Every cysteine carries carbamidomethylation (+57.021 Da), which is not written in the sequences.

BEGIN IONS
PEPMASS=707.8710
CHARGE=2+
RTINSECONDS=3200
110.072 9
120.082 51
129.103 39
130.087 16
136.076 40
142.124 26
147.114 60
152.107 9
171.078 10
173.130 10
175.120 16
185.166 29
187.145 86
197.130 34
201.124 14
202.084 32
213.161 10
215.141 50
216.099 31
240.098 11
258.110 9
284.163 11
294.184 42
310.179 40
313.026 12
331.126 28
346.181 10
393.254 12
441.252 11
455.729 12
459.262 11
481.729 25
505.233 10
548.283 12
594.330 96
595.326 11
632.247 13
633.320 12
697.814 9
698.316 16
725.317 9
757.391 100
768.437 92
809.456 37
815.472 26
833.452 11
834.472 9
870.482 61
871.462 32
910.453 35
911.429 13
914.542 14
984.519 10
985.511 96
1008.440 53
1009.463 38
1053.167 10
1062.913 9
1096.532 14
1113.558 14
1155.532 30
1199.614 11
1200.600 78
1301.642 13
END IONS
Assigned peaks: y1 +K (147.114); y2 +F (294.184); y3 +V (393.254); y5 +SN (594.330); y6 +Y (757.391); y7 +L (870.482); y8 +N[Deamidated] (985.511); y9 +Q (1113.558); y10 +S (1200.600); y11 +T (1301.642); b2 +LT (215.141); y1-H2O (129.103); y1-NH3 (130.087); y9-NH3 (1096.532); y9-H2O²⁺ (548.283); b2-H2O (197.130); b3-H2O (284.163); a2 (187.145); int(SN) (202.084); int(SQ) (216.099); int(SQN[Deamidated]) (331.126); F immonium (120.082); Y immonium (136.076)
Sequence: LTSQN[Deamidated]LYSNVFK
Confidence: high
Modifications: deamidation on N5
Calculated mass: 1413.7140 Da
Precursor error: +9.5 ppm
Intensity explained: 56%
Bonds covered: 10 of 11
Protein match: C3a anaphylatoxin chemotactic receptor (C3AR1, Q16581)
Location: 249-260
Measured neutral mass: 1413.727 Da

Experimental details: Species of origin: Homo sapiens. Proteins were cut into peptides with trypsin. Fragmentation was carried out by HCD.